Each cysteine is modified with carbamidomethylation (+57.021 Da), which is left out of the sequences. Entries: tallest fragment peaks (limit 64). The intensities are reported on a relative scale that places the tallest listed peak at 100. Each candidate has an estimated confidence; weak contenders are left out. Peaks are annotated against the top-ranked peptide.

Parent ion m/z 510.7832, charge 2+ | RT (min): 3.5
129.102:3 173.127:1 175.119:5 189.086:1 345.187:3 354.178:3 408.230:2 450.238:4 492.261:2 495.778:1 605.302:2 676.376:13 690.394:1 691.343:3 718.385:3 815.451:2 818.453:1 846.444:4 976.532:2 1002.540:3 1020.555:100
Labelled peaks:
175.119,y1
189.086,b2
345.187,b3
408.230,y6-NH3++
605.302,b5
676.376,y5
690.394,a6
718.385,b6
815.451,y6-NH3
818.453,a7
846.444,b7
1020.555,parent
Proposed sequence: STRPYLQR
Posterior probability: 99%
Runners-up: nothing close
Modifications: none | Theoretical neutral mass: 1019.5512 Da | Mass error: +0.6 ppm | Cleavages seen: 5 of 7 | Neutral mass: 1019.552 Da

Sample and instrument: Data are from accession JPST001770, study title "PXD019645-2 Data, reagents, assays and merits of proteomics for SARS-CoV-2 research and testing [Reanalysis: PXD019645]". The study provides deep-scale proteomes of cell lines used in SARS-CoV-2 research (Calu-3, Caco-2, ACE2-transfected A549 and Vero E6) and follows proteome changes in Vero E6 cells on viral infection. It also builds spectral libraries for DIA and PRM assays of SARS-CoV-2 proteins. Digestion: trypsin. These spectra were measured on Orbitrap Fusion Lumos.